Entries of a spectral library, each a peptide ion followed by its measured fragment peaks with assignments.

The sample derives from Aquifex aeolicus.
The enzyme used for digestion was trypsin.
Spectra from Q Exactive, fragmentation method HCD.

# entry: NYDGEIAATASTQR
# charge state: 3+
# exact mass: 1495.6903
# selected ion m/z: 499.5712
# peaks
[155.081, 0.080] [int(AT-H2O)]
[173.056, 0.068] [int(DG)]
[173.092, 0.145] [int(AT)]
[175.119, 0.159] [y1]
[187.071, 0.082] [int(GE)]
[199.181, 0.214]
[226.118, 0.082]
[227.175, 0.070]
[233.092, 0.118]
[250.119, 0.540] [a2]
[261.087, 0.065] [b2-NH3]
[278.113, 0.194] [b2]
[300.155, 0.076] [int(GEI)]
[302.098, 0.306] [int(DGE)]
[303.177, 0.090] [y2]
[323.170, 0.077] [y6-H2O^2]
[358.688, 0.085] [y7-H2O^2]
[394.207, 0.073] [y8-H2O^2]
[404.225, 0.208] [y3]
[415.183, 0.066] [int(DGEI)]
[474.244, 0.093]
[475.146, 0.067]
[491.258, 1.000] [y4]
[544.284, 0.066] [y5-H2O]
[562.294, 0.793] [y5]
[579.204, 0.234] [b5]
[583.346, 0.169]
[645.331, 0.066] [y6-H2O]
[663.342, 0.713] [y6]
[675.263, 0.068] [b6-NH3]
[690.324, 0.404]
[692.289, 0.184] [b6]
[701.419, 0.066]
[716.370, 0.312] [y7-H2O]
[734.380, 0.514] [y7]
[746.300, 0.100] [b7-NH3]
[763.327, 0.083] [b7]
[787.405, 0.410] [y8-H2O]
[805.417, 0.251] [y8]
[900.497, 0.075] [y9-H2O]
Posterior probability: 99%

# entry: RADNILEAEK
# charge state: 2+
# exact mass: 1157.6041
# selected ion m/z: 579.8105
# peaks
[167.055, 0.906]
[171.112, 0.148]
[173.091, 0.141] [int(EA-CO)]
[175.119, 0.222]
[201.086, 0.189] [int(EA)]
[204.135, 0.131]
[239.094, 0.429]
[240.134, 0.180]
[241.093, 0.135]
[258.144, 0.232] [y2-H2O]
[276.155, 0.195] [y2]
[285.010, 0.188]
[287.006, 0.164]
[299.062, 0.456]
[301.060, 0.205]
[320.125, 0.261]
[342.197, 0.287] [b6^2]
[343.172, 0.203] [b3]
[347.193, 0.515] [y3]
[355.067, 0.578]
[357.068, 0.991]
[359.026, 0.260]
[418.995, 0.435]
[420.995, 0.198]
[457.218, 0.198] [b4]
[475.004, 0.785]
[476.238, 0.172] [y4]
[493.016, 0.136]
[515.271, 0.333]
[542.306, 0.164] [a5]
[570.302, 0.405] [b5]
[571.300, 0.406] [precursor-NH3^2]
[683.384, 0.386] [b6]
[693.363, 0.190]
[781.347, 0.165]
[812.423, 1.000] [b7]
[883.461, 0.572] [b8]
[984.518, 0.285] [y9-H2O]
[1006.303, 0.118]
[1012.511, 0.575] [b9]
Posterior probability: 99%

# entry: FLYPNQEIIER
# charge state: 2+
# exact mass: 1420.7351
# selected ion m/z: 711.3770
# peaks
[169.133, 0.040]
[171.112, 0.040]
[175.119, 0.119] [y1]
[185.163, 0.034]
[197.128, 0.032]
[199.107, 0.034]
[201.122, 0.037]
[212.102, 0.056] [int(PN)]
[215.139, 0.053] [int(EI-CO)]
[231.097, 0.054]
[233.164, 0.485] [a2]
[243.134, 0.037] [int(EI)]
[261.159, 0.434] [b2]
[272.124, 0.029]
[298.176, 0.034]
[304.161, 0.028] [y2]
[312.158, 0.028]
[340.162, 0.039] [int(PNQ)]
[417.247, 0.051] [y3]
[462.245, 0.047]
[469.208, 0.039]
[491.257, 0.062] [y8-NH3^2]
[499.766, 0.395] [y8^2]
[530.333, 0.065] [y4]
[581.297, 0.180] [y9^2]
[603.336, 0.033]
[611.340, 0.029]
[659.373, 0.068] [y5]
[787.434, 0.093] [y6]
[847.429, 0.075]
[901.473, 0.160] [y7]
[944.474, 0.032]
[993.484, 0.030]
[995.513, 0.039]
[998.525, 1.000] [y8]
[1025.554, 0.037]
[1076.562, 0.032]
[1122.549, 0.031]
[1123.537, 0.031]
[1161.595, 0.243] [y9]
Posterior probability: 99%